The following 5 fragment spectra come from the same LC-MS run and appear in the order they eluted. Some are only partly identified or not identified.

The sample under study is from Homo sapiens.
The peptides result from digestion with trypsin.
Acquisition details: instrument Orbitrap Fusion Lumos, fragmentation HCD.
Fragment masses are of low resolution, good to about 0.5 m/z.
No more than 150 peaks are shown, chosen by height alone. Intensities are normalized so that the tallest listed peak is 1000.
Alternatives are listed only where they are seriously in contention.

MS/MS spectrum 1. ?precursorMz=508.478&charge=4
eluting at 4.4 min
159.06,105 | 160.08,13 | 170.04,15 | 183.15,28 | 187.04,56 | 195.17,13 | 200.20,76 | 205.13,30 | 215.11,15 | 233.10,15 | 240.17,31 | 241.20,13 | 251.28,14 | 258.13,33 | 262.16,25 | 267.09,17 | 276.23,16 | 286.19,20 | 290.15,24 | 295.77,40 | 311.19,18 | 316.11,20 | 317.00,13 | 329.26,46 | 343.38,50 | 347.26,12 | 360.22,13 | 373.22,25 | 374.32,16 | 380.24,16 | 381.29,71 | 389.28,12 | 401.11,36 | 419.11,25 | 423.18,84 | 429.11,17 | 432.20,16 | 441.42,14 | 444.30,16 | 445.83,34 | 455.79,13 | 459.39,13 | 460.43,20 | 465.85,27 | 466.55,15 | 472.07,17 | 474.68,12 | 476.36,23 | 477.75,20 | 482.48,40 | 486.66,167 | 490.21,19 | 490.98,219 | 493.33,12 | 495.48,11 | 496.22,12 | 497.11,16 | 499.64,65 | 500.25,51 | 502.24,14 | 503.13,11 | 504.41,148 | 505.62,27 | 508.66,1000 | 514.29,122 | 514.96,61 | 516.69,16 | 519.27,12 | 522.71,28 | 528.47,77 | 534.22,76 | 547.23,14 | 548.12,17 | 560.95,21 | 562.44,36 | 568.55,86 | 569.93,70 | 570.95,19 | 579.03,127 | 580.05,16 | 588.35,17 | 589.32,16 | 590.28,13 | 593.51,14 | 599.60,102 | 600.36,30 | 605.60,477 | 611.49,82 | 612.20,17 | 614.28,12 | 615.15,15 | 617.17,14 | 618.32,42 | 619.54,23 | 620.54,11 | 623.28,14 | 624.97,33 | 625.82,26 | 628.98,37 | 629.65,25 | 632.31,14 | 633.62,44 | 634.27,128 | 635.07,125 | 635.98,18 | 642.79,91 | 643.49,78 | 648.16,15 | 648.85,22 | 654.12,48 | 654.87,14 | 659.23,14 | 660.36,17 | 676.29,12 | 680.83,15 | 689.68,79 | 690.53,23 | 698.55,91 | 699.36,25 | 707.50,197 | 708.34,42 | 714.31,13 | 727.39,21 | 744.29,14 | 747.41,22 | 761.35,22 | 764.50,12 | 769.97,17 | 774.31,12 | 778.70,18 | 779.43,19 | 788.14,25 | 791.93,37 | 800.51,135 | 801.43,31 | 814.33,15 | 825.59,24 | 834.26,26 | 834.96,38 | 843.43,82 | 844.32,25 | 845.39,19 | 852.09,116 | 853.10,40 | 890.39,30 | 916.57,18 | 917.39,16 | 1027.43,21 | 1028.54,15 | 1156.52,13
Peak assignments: 276.23 y(2), 347.26 y(3), 632.31 y(5), 761.35 y(6), 890.39 y(7), 1027.43 y(8), 514.29 y(8) 2+, 343.38 y(8) 3+, 1156.52 y(9), 579.03 y(9) 2+, 642.79 y(10) 2+, 707.50 y(11) 2+, 800.51 y(12) 2+, 534.22 y(12) 3+, 852.09 y(13) 2+, 568.55 y(13) 3+, 611.49 y(14) 3+, 654.12 y(15) 3+, 200.20 b(2), 329.26 b(3), 432.20 b(4), 618.32 b(5), 747.41 b(6), 569.93 y(9)-H2O 2+, 698.55 y(11)-H2O 2+, 634.27 y(10)-NH3 2+ or y(10)-H2O 2+, 504.41 p-H2O 4+, 159.06 Imm-W, 1028.54 y(8) iso1
Leading candidate: AKECWEQEHEEREAEK
Match probability: 90%

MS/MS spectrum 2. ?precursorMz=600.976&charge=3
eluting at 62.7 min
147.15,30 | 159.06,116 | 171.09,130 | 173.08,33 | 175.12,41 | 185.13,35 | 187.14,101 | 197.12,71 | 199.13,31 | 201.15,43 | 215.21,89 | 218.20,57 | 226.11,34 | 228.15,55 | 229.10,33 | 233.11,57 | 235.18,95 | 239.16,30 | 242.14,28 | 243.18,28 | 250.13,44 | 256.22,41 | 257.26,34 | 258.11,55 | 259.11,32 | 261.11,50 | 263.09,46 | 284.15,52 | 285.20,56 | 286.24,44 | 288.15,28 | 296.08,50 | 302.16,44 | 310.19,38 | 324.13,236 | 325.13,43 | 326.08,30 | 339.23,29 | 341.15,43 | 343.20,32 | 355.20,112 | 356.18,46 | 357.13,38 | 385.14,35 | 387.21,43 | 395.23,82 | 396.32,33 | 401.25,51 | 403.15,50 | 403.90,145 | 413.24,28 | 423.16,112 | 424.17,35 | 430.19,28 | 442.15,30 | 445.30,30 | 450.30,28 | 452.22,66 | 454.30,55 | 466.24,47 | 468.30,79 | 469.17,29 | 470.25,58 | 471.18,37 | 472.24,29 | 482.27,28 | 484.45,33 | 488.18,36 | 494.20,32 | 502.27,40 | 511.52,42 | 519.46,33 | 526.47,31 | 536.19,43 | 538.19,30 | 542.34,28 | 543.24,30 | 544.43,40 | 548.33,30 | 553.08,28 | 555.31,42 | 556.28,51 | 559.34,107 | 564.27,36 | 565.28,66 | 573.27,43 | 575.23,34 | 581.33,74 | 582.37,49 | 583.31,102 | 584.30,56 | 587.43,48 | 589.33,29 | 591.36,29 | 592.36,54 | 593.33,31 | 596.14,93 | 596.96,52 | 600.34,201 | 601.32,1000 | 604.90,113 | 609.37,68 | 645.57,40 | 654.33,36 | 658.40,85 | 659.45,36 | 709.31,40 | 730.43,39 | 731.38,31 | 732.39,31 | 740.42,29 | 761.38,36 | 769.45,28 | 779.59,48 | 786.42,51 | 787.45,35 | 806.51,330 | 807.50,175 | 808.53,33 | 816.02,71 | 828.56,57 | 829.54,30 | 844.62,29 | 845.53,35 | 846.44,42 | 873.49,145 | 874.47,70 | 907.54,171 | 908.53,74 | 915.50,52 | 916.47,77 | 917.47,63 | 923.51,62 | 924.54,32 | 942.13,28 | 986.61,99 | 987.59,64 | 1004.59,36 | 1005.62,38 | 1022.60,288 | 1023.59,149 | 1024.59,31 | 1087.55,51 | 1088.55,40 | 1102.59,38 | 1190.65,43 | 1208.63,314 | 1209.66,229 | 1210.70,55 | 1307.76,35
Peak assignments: 147.15 y(1), 218.20 y(2), 355.20 y(3), 468.30 y(4), 581.33 y(5), 806.51 y(7), 907.54 y(8), 454.30 y(8) 2+, 1022.60 y(9), 1208.63 y(10), 604.90 y(10) 2+, 1307.76 y(11), 654.33 y(11) 2+, 816.02 y(14) 2+, 171.09 b(2), 228.15 b(3), 494.20 b(5), 201.15 y(2)-NH3, 450.30 y(4)-H2O, 575.23 b(6)-H2O, 761.38 b(7)-H2O, 403.90 y(7) 2+ or y(10) 3+, 159.06 Imm-W, 469.17 y(4) iso1, 807.50 y(7) iso1, 908.53 y(8) iso1, 1023.59 y(9) iso1, 1209.66 y(10) iso1
Leading candidate: GIGCYVWDTPQILHAK
Match probability: 90%

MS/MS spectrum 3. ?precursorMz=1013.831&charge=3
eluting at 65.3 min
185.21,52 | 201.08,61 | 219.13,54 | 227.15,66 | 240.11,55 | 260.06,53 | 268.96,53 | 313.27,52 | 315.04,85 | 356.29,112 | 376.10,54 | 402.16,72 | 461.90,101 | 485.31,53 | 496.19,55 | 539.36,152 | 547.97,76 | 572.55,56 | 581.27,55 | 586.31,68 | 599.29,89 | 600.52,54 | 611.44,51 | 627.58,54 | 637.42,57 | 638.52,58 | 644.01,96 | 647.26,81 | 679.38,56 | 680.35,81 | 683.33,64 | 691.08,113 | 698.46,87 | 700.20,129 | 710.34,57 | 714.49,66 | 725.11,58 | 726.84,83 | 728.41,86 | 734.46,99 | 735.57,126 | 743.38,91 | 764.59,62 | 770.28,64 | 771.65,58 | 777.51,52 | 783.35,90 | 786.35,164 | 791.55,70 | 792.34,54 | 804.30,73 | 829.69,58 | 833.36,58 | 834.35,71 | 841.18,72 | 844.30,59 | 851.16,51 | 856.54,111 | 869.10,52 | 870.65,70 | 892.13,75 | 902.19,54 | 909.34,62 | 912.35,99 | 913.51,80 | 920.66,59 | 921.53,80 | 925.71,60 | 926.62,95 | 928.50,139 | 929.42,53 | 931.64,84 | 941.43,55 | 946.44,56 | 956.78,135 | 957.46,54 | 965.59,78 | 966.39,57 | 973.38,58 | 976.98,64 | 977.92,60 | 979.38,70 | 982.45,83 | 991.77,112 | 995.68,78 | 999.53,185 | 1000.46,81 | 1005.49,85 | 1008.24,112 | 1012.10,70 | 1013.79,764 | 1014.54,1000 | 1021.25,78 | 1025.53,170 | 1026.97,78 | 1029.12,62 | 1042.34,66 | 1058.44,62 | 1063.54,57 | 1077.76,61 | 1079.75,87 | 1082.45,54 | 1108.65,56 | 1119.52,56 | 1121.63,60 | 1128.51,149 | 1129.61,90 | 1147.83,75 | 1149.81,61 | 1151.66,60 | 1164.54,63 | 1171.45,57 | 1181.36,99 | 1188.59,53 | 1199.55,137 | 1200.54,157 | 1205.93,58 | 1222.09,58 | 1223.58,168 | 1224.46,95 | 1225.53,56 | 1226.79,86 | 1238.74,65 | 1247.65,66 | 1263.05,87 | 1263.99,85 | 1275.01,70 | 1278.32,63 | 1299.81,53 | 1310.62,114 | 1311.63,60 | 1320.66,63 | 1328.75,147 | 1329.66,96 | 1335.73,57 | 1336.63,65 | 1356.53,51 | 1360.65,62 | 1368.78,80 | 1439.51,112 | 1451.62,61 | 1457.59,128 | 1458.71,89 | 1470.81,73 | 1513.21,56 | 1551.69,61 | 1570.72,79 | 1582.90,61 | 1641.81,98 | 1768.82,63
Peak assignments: 599.29 y(5), 728.41 y(6), 928.50 y(8), 999.53 y(9), 1128.51 y(10), 1328.75 y(12), 1457.59 y(13), 1570.72 y(14), 1641.81 y(15), 1042.34 y(19) 2+, 1149.81 y(21) 2+, 1278.32 y(23) 2+, 356.29 b(3), 485.31 b(4), 957.46 b(8), 735.57 b(13) 2+, 1582.90 b(14), 856.54 b(15) 2+, 956.78 b(17) 2+, 1021.25 b(18) 2+, 581.27 y(5)-H2O, 240.11 b(2)-NH3, 1299.81 a(11), 726.84 b(13)-NH3 2+ or b(13)-H2O 2+, 1199.55 y(11) or b(10), 1310.62 y(12)-H2O or b(11)-NH3, 929.42 y(8) iso1, 1000.46 y(9) iso1, 1129.61 y(10) iso1, 1329.66 y(12) iso1, 1458.71 y(13) iso1
Leading candidate: KQVEQEKSELQAALEEAEASLEHEEGK
Match probability: 99%

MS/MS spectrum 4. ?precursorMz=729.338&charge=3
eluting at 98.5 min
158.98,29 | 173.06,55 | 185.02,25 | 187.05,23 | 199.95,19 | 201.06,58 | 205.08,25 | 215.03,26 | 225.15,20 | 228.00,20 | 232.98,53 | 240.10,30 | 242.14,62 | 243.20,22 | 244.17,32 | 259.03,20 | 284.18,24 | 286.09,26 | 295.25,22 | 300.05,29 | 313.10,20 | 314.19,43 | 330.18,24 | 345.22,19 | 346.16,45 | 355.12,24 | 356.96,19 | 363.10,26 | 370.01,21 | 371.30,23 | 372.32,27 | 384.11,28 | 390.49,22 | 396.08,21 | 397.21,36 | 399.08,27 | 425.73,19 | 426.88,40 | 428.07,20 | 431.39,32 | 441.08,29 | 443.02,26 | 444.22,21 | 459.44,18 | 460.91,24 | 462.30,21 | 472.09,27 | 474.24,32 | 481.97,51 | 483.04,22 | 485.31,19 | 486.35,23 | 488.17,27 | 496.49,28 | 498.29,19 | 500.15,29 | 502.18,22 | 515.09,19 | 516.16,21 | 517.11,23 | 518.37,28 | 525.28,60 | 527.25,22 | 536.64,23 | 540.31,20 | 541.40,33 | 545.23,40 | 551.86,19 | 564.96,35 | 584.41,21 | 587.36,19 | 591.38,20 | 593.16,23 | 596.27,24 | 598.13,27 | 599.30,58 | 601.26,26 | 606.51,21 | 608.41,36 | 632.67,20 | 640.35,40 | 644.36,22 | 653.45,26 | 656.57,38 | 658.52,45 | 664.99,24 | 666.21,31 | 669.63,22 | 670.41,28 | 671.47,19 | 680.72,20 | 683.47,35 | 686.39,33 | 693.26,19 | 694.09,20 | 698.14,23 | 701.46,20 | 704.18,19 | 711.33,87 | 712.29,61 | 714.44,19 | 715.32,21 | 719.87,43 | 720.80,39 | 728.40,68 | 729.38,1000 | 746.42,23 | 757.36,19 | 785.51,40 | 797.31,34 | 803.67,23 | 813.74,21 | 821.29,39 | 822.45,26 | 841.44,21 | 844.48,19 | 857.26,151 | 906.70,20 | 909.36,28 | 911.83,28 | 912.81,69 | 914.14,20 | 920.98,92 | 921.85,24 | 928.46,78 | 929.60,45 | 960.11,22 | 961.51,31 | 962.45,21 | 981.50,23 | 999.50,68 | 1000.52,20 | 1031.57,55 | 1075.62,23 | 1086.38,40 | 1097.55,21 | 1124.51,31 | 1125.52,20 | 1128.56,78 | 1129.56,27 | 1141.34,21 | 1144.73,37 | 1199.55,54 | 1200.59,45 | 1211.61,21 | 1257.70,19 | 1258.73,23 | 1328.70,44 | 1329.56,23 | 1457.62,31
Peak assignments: 462.30 y(4), 599.30 y(5), 841.44 y(7), 928.46 y(8), 999.50 y(9), 1128.56 y(10), 564.96 y(10) 2+, 1199.55 y(11), 1328.70 y(12), 664.99 y(12) 2+, 1457.62 y(13), 857.26 y(16) 2+, 920.98 y(17) 2+, 232.98 b(2), 346.16 b(3), 474.24 b(4), 545.23 b(5), 981.50 y(9)-H2O, 215.03 b(2)-H2O, 527.25 b(5)-H2O, 205.08 a(2), 711.33 b(7)-H2O or y(6)-NH3, 929.60 y(8) iso1, 1000.52 y(9) iso1, 1129.56 y(10) iso1, 1200.59 y(11) iso1, 1329.56 y(12) iso1
Leading candidate: CELQAALEEAEASLEHEEGK
Match probability: 45%
Other possibilities: CEIQAALEEAEASLEHEEGK - 45%
I/L variants: identical fragment masses.

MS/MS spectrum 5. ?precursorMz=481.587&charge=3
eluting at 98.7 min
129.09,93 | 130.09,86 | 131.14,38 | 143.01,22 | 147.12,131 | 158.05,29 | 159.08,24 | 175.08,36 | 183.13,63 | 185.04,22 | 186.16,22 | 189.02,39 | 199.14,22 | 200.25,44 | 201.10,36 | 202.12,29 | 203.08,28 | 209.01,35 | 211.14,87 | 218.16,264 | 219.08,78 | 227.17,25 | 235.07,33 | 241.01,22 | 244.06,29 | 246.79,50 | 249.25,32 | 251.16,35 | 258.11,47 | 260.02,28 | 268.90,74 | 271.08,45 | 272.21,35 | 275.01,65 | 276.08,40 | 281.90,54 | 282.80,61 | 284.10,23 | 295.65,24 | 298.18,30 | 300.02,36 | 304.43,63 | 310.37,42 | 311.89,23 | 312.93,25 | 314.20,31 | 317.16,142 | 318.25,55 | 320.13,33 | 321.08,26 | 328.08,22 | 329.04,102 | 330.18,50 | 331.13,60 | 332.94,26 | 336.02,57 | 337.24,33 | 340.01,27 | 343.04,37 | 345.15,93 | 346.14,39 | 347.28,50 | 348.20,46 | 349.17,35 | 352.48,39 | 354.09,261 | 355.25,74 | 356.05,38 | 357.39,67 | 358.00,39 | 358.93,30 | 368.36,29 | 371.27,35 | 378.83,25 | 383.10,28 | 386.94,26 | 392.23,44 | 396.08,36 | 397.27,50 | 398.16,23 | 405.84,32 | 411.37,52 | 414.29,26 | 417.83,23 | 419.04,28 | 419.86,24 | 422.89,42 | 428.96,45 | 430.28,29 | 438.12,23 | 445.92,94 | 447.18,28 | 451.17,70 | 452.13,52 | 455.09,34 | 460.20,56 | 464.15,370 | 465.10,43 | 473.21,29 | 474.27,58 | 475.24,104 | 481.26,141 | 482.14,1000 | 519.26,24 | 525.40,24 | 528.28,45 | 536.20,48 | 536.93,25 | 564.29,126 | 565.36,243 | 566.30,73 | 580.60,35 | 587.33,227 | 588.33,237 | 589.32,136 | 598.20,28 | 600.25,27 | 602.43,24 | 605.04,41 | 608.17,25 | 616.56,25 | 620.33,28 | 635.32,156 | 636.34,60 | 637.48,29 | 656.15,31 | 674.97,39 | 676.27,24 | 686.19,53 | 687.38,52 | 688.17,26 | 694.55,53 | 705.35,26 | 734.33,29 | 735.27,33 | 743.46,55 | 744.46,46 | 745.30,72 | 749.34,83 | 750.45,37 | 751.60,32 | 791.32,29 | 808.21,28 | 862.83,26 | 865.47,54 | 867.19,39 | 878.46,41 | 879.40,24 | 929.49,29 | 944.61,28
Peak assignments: 147.12 y(1), 218.16 y(2), 317.16 y(3), 464.15 y(4), 565.36 y(5), 354.09 b(3), 451.17 b(4), 564.29 b(5), 282.80 b(5) 2+, 635.32 b(6), 749.34 b(7), 878.46 b(8), 129.09 y(1)-H2O, 355.25 b(3) iso1, 465.10 y(4) iso1, 566.30 y(5) iso1, 636.34 b(6) iso1, 750.45 b(7) iso1
Leading candidate: CLHPLANETFVAK
Match probability: 90%